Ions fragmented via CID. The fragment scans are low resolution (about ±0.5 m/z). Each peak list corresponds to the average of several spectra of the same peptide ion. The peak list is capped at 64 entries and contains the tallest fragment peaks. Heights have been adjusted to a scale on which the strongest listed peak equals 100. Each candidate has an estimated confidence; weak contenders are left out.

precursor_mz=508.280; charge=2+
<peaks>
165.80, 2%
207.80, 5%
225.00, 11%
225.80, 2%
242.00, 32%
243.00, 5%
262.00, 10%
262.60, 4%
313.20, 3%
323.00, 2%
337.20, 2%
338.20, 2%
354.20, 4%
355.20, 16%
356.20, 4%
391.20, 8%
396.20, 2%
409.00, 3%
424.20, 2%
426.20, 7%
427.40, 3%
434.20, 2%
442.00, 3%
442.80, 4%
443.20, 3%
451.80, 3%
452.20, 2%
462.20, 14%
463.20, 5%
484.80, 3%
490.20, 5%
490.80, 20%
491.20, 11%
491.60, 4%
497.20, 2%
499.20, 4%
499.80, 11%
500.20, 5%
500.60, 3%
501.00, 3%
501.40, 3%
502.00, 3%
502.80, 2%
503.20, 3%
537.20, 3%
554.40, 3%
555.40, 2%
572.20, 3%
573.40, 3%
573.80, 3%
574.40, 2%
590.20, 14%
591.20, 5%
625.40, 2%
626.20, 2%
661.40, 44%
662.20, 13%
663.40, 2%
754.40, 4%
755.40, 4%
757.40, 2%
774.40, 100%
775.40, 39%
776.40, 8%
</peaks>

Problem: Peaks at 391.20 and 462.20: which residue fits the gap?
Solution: Observed difference: 71.00. Matching residue: alanine (A). Residue mass: 71.04.

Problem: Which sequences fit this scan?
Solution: IQLAQAESR
Reliability: very high, 99%
Not ruled out: none close

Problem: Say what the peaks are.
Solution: 774.40 = y(7) | 661.40 = y(6) | 775.40 = y(7) isotope | 242.00 = b(2) | 355.20 = b(3) | 590.20 = y(5) | 462.20 = y(4) | 225.00 = b(2)-NH3 | 262.00 = y(2) | 391.20 = y(3) | 426.20 = b(4) | 591.20 = y(5) isotope | 463.20 = y(4) isotope | 356.20 = b(3) isotope | 754.40 = b(7) | 537.20 = b(5)-NH3 | 572.20 = y(5)-H2O | 554.40 = b(5) | 337.20 = b(3)-H2O | 625.40 = b(6) | 757.40 = y(7)-NH3

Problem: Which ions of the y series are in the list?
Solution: y2, y3, y4, y5, y6 and y7.

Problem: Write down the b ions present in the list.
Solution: b2, b3, b4, b5, b6 and b7.

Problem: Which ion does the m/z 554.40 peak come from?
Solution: At m/z 554.40: b(5), corresponding to the first 5 residues (IQLAQ), charge 1+.

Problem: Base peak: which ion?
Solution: Ion: y(7). m/z: 774.40. Corresponds to the last 7 residues (LAQAESR), charge 1+.